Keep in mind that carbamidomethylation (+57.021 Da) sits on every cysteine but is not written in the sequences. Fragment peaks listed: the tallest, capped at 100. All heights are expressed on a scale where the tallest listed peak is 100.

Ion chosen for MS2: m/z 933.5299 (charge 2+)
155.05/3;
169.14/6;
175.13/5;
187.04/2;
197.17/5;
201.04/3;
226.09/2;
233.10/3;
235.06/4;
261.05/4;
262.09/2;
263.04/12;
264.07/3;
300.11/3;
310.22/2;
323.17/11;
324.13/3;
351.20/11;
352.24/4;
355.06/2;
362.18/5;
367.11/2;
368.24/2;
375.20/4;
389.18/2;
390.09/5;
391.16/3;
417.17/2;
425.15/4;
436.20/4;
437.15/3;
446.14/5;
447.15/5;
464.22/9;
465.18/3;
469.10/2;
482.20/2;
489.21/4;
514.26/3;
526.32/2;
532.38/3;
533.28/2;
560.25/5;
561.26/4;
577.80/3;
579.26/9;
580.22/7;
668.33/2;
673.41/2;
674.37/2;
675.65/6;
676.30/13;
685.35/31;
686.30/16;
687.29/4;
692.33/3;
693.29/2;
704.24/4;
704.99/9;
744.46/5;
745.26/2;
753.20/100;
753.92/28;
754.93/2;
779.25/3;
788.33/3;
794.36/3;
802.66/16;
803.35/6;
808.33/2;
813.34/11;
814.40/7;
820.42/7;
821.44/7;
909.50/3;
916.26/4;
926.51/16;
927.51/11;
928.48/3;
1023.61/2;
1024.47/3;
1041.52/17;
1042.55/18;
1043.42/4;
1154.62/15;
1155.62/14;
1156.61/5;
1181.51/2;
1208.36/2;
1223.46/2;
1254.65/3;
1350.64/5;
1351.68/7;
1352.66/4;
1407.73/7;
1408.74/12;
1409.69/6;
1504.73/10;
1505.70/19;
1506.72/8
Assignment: FDVPGPVLDLKPVVTNR (99%)
Precursor error: +2.2 ppm | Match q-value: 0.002 | Protein: Titin (TTN, Q8WZ42) | Protein positions: 16121-16137 | Protein's organism: Homo sapiens
Assignments:
m/z 175.13: y(1)
m/z 390.09: y(3)
m/z 489.21: y(4)
m/z 685.35: y(6)
m/z 813.34: y(7)
m/z 926.51: y(8)
m/z 464.22: y(8)^2+
m/z 1041.52: y(9)
m/z 1154.62: y(10)
m/z 577.80: y(10)^2+
m/z 676.30: y(12)^2+
m/z 1407.73: y(13)
m/z 1504.73: y(14)
m/z 753.20: y(14)^2+
m/z 802.66: y(15)^2+
m/z 263.04: b(2)
m/z 362.18: b(3)
m/z 1181.51: b(11)
m/z 668.33: y(6)-NH3
m/z 909.50: y(8)-NH3
m/z 1023.61: y(9)-H2O
m/z 1024.47: y(9)-NH3
m/z 235.06: a(2)
m/z 686.30: y(6) isotope
m/z 814.40: y(7) isotope
m/z 927.51: y(8) isotope

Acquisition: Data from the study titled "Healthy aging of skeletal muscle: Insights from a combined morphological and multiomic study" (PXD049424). Source species: Homo sapiens. Conditions of this sample: material: skeletal muscle biopsy; clinical group: healthy (no neuromuscular disorder); extract: whole tissue protein lysate, tryptic digest. Protease used: trypsin. MS instrument: Orbitrap Fusion Lumos | fragmentation: HCD. Low-resolution MS/MS; allow 0.5 m/z on fragment masses.